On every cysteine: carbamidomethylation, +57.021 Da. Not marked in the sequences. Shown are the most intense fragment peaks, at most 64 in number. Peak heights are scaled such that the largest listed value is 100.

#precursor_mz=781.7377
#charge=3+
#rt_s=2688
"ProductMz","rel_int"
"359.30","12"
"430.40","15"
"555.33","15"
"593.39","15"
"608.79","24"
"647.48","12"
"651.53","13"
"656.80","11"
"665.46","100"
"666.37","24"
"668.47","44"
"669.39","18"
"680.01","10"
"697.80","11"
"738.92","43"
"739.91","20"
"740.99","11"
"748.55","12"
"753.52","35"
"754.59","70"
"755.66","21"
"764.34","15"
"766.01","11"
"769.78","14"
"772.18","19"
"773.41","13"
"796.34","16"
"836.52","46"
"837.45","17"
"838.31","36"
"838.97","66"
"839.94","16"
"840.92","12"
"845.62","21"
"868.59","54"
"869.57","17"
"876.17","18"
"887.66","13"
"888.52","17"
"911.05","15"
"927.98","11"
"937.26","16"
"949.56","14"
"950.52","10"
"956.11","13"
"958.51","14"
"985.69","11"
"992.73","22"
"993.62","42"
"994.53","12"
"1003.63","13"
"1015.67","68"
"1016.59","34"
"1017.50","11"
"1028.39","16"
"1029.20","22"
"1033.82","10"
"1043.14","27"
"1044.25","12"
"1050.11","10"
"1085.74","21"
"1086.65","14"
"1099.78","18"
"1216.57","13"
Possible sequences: {"INIIDVPGYFDFIGDAYAALR": "probable"}
Molecular formula: C111H163N25O31
Precursor error: -1.5 ppm
Order taken from the database: I1-V6, P7-Y9, F10-F12, G14-A16, A19-R21
Explained peaks:
y3+	359.30
y4+	430.40
y5+	593.39
y8+	836.52
y9+	949.56
y12++	680.01
y15++	838.31
b6+	668.47
b9+	985.69
b12++	697.80
b13++	754.59
b16++	876.17
b6+ iso1	669.39
y8+ iso1	837.45
y9+ iso1	950.52

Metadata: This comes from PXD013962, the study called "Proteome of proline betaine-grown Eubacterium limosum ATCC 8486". The sample analysed here came from Eubacterium limosum. Sample conditions: strain: ATCC 8486; material: cells; medium: defined medium with 50 mM proline betaine; treatment: growth substrate proline betaine. Proteins were cut into peptides with trypsin. The mass spectrometer was Orbitrap Fusion. Fragment m/z values are accurate only to about 0.5.